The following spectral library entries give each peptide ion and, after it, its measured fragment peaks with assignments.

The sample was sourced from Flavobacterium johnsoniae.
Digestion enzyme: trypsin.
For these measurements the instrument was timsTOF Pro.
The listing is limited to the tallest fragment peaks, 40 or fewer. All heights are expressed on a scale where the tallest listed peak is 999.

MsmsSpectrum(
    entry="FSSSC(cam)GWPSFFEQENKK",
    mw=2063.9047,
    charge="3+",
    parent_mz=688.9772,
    mz_values=np.array([217.096, 235.102, 305.090, 391.159, 404.144, 462.233, 463.170, 480.217, 560.191, 578.204, 585.258, 599.268, 608.281, 622.272, 627.312, 637.233, 647.232, 665.242, 691.348, 720.375, 748.869, 749.856, 775.402, 828.877, 829.883, 872.388, 873.896, 877.436, 890.474, 891.489, 915.917, 916.914, 922.470, 931.511, 959.427, 960.430, 1069.534, 1156.536, 1157.582, 1253.618]),
    intensity_values=np.array([204, 149, 202, 371, 155, 147, 160, 174, 222, 236, 157, 209, 155, 185, 999, 281, 192, 157, 160, 152, 205, 147, 444, 217, 217, 296, 246, 160, 185, 222, 334, 680, 200, 164, 378, 585, 212, 172, 209, 732]),
    ion=["b2-H2O", "", "internal SC(cam)G", "b4-H2O", "", "", "", "", "", "", "", "", "", "", "y10^2", "", "", "", "", "", "y12^2", "", "y6", "y13^2", "", "y14^2", "", "", "", "", "y15^2", "", "y7", "", "y16^2", "", "y8", "", "", "y10"]
)
Est. probability: 0.99

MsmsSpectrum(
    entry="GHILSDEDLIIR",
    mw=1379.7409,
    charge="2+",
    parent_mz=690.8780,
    mz_values=np.array([280.180, 288.201, 290.153, 308.168, 365.142, 383.154, 393.256, 401.183, 421.246, 454.180, 454.196, 472.205, 495.243, 514.370, 540.253, 543.237, 575.330, 623.306, 662.366, 669.351, 673.369, 681.871, 682.363, 745.298, 754.359, 759.447, 777.375, 777.399, 841.391, 845.394, 848.429, 873.469, 912.432, 960.494, 961.505, 983.471, 1073.582, 1076.585, 1186.662, 1381.756]),
    intensity_values=np.array([64, 65, 72, 480, 182, 180, 64, 80, 91, 79, 275, 99, 57, 127, 146, 164, 56, 55, 209, 67, 166, 62, 66, 79, 261, 112, 75, 142, 378, 76, 71, 268, 190, 338, 393, 198, 845, 54, 228, 999]),
    ion=["a3", "y2", "", "b3", "", "", "a4", "", "b4", "", "", "", "", "y4", "", "", "", "b6", "y11^2", "", "", "prec-H2O^2", "prec-NH3^2", "", "", "", "", "", "", "", "", "y7", "", "y8", "y8+i", "", "y9", "", "y10", ""]
)
Est. probability: 0.99